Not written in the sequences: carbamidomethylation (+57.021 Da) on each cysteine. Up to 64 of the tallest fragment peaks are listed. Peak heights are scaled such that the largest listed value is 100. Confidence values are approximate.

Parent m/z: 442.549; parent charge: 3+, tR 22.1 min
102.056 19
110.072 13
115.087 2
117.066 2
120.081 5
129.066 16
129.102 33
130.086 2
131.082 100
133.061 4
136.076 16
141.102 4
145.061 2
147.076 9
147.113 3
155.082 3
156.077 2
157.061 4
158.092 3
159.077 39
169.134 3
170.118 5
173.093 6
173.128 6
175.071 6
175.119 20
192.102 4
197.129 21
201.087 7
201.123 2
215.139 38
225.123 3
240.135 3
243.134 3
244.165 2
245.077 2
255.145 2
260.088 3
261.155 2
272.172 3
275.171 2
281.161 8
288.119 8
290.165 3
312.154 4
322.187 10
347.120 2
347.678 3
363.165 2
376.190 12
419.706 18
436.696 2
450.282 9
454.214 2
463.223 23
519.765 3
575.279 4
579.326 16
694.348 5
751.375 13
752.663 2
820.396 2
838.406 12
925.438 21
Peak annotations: 175.119 [y(1) +R] | 322.187 [y(2) +F] | 450.282 [y(3) +K] | 579.326 [y(4) +E] | 290.165 [y(4)^2] | 694.348 [y(5) +D] | 347.678 [y(5)^2] | 751.375 [y(6) +G] | 376.190 [y(6)^2] | 838.406 [y(7) +S] | 419.706 [y(7)^2] | 925.438 [y(8) +S] | 463.223 [y(8)^2] | 519.765 [y(9)^2 +I] | 159.077 [b(2) +SA] | 288.119 [b(3) +E] | 158.092 [y(1)-NH3] | 281.161 [y(4)-H2O^2] | 820.396 [y(7)-H2O] | 454.214 [y(8)-H2O^2] | 575.279 [y(10)-H2O^2] | 131.082 [a(2)] | 117.066 [int(SG-CO)] | 145.061 [int(SG)] | 147.076 [int(SS-CO)] | 157.061 [int(SS-H2O)] | 173.093 [int(AE-CO)] | 173.128 [int(IS-CO)] | 175.071 [int(SS)] | 201.087 [int(AE)] | 201.123 [int(IS)] | 215.139 [int(EI-CO)] | 225.123 [int(EI-H2O)] | 243.134 [int(EI)] | 245.077 [int(DE)] | 260.088 [int(SGD)] | 347.120 [int(SSGD)] | 102.056 [imm E] | 120.081 [imm F]
Candidate sequences: {"SAEISSGDEKFR": "confident"}
Mods: none; Molecular formula: C55H88N16O22; Calculated monoisotopic mass: 1324.6259 Da; Explained intensity: 75%; Precursor neutral mass: 1324.625 Da; Residues whose order the peaks leave open: S1-A2

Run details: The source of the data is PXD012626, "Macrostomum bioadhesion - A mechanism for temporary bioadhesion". Sampled organism(s): Macrostomum lignano. Footprint, tail tissue or PNA pull-down proteins reduced (DTT), alkylated (iodoacetamide), digested with trypsin, chymotrypsin, V8, LysC or LysN, ZipTip C18 cleanup; nano-HPLC C18 column coupled to Q Exactive. Conditions of this sample: strain: DV1. The proteins were cleaved with trypsin. The mass spectrometer used was Q Exactive, with HCD as the fragmentation method.